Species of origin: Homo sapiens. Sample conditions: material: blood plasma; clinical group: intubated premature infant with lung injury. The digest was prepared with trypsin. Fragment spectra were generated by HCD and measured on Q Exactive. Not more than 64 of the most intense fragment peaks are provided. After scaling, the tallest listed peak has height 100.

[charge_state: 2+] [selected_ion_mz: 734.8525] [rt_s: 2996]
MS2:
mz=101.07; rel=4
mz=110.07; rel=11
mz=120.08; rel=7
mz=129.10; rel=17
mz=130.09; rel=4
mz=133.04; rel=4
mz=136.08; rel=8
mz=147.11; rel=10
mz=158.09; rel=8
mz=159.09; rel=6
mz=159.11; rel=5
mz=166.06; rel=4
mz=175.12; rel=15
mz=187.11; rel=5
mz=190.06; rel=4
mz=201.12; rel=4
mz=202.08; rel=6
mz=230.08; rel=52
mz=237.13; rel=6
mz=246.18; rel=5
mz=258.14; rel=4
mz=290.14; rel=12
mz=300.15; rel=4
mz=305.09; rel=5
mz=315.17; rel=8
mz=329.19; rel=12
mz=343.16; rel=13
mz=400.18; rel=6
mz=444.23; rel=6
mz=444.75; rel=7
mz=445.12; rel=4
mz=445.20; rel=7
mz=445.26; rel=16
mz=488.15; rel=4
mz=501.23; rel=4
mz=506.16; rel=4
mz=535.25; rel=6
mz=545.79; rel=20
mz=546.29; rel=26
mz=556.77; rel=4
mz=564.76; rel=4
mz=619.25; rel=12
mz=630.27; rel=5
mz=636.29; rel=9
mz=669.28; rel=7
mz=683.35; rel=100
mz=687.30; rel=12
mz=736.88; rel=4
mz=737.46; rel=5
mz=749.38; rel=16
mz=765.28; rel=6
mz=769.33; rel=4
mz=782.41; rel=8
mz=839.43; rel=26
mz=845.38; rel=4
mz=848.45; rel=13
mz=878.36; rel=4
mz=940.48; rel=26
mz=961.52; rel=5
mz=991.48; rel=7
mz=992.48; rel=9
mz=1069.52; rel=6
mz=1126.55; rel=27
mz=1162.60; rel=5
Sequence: [+57.0215]-GDIGETGVPGAEGPR (0.70)
Ion assignments: 158.09 -> y1-NH3, 175.12 -> y1, 202.08 -> a2, 230.08 -> b2, 258.14 -> TGV internal, 300.15 -> IGE internal, 315.17 -> a3, 329.19 -> y3, 343.16 -> b3, 400.18 -> b4, 630.27 -> b6, 669.28 -> b7-H2O, 683.35 -> y7, 687.30 -> b7, 782.41 -> y8, 839.43 -> y9, 940.48 -> y10, 1069.52 -> y11, 1126.55 -> y12